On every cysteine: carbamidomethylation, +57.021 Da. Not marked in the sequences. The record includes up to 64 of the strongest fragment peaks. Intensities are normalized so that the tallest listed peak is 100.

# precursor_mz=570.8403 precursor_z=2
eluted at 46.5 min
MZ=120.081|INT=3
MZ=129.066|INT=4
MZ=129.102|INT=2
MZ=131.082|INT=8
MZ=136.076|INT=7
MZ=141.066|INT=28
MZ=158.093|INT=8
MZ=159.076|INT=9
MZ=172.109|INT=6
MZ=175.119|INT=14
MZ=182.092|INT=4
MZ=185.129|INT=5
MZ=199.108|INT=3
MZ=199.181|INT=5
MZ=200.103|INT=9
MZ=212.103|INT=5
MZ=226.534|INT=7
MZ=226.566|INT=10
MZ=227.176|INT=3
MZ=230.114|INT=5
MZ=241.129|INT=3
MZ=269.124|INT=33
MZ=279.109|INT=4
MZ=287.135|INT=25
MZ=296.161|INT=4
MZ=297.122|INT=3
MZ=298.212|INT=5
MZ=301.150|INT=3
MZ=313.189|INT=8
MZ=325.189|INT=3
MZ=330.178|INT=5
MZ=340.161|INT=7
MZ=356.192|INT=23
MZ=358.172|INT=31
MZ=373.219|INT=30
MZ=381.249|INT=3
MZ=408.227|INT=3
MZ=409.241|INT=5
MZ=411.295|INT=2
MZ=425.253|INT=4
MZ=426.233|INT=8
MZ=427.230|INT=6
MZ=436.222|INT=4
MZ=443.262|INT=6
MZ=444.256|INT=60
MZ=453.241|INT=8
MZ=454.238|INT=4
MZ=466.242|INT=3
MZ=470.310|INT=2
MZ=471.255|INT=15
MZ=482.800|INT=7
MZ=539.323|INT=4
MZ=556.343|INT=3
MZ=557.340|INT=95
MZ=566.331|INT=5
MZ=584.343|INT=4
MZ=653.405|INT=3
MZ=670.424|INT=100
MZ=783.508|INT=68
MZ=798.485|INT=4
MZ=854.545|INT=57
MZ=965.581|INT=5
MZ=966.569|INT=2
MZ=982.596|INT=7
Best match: GTQALILAPTR
Chance of being right: 99%
Alternatives: nothing close
Chemical formula: C50H89N15O15; Explained intensity: 88%
What each peak is: [(670.424, "y6+"), (557.340, "y5+"), (783.508, "y7+"), (444.256, "y4+"), (854.545, "y8+"), (269.124, "b3-H2O+"), (358.172, "b4+"), (373.219, "y3+"), (141.066, "b2-H2O+"), (287.135, "b3+"), (356.192, "y3-NH3+"), (471.255, "b5+"), (175.119, "y1+"), (200.103, "internal QA"), (159.076, "b2+"), (131.082, "a2+"), (313.189, "internal QAL"), (158.093, "y1-NH3+"), (453.241, "b5-H2O+"), (982.596, "y9+"), (340.161, "b4-H2O+"), (482.800, "y9-H2O++"), (443.262, "a5+"), (172.109, "internal QA-CO"), (427.230, "y4-NH3+"), (212.103, "internal TQ-H2O"), (566.331, "b6-H2O+"), (965.581, "y9-NH3+"), (230.114, "internal TQ"), (185.129, "internal AL"), (298.212, "internal ALI"), (330.178, "a4+"), (199.181, "internal LI-CO"), (584.343, "b6+"), (199.108, "internal PT"), (301.150, "internal TQA"), (227.176, "internal LI"), (556.343, "a6+"), (411.295, "internal ALIL"), (966.569, "b10+")]

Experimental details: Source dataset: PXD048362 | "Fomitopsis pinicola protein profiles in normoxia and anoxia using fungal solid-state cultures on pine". Derived from Fomitopsis pinicola. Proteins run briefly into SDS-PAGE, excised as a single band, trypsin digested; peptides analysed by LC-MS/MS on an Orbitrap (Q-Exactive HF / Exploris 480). Peptides were generated by digestion with trypsin. Note that the instrument was Orbitrap Exploris 480.